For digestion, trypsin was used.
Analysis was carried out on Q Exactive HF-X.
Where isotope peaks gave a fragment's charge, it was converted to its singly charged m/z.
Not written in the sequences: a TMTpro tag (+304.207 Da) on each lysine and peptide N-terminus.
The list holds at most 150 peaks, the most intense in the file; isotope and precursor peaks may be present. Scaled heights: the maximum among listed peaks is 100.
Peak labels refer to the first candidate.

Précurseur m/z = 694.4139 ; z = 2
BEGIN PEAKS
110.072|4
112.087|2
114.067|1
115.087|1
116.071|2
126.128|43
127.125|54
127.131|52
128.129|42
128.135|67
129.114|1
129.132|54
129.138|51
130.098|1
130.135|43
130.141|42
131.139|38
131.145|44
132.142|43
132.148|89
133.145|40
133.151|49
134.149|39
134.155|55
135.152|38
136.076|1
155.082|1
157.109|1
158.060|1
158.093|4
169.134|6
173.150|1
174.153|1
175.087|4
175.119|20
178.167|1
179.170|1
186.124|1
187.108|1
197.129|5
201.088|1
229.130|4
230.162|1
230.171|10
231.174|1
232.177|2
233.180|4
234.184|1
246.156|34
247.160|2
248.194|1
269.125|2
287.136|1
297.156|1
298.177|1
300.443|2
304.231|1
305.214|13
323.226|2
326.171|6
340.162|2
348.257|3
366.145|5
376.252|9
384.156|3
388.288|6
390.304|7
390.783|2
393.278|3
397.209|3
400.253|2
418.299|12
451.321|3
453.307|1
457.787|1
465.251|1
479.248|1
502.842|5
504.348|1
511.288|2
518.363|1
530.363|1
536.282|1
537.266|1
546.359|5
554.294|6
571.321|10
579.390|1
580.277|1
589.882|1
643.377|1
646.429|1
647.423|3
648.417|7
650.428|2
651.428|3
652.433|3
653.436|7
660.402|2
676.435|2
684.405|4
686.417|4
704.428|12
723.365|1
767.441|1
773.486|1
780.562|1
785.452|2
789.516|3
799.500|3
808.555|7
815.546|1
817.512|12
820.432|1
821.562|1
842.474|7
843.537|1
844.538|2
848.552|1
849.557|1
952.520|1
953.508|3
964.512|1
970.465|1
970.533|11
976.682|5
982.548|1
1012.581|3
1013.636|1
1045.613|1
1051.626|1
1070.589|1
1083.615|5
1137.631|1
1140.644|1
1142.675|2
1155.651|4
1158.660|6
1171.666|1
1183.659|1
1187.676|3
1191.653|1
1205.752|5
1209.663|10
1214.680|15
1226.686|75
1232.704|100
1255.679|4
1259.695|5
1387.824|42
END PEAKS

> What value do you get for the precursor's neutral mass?
First m/z − 1.00728, then × 2: 1386.813 Da.

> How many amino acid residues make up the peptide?
10 residues in total.

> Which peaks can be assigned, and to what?
175.119 [y1], 246.156 [y2], 571.321 [y5], 684.405 [y6], 785.452 [y7], 842.474 [y8], 970.533 [y9], 418.299 [b1], 546.359 [b2], 704.428 [b4], 817.512 [b5], 1013.636 [b7], 1142.675 [b8], 157.109 [y1-H2O], 158.093 [y1-NH3], 229.130 [y2-NH3], 554.294 [y5-NH3], 767.441 [y7-H2O], 952.520 [y9-H2O], 953.508 [y9-NH3], 686.417 [b4-H2O], 799.500 [b5-H2O], 390.304 [a1], 518.363 [a2], 676.435 [a4], 789.516 [a5], 1387.824 [prec], 269.125 [int QGT-H2O], 287.136 [int QGT], 326.171 [int PVE], 397.209 [int PVEA], 112.087 [immonium R-NH3], 129.114 [immonium R], 305.214 [intact tag], 126.128 [tag reporter], 127.125 [tag reporter], 127.131 [tag reporter], 128.129 [tag reporter], 128.135 [tag reporter], 129.132 [tag reporter], 129.138 [tag reporter], 130.135 [tag reporter], 130.141 [tag reporter], 131.139 [tag reporter], 131.145 [tag reporter], 132.142 [tag reporter], 132.148 [tag reporter], 133.145 [tag reporter], 133.151 [tag reporter], 134.149 [tag reporter], 134.155 [tag reporter], 135.152 [tag reporter], 247.160 [y2 isotope]

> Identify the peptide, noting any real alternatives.
LQGTLPVEAR
Assignment confidence: firm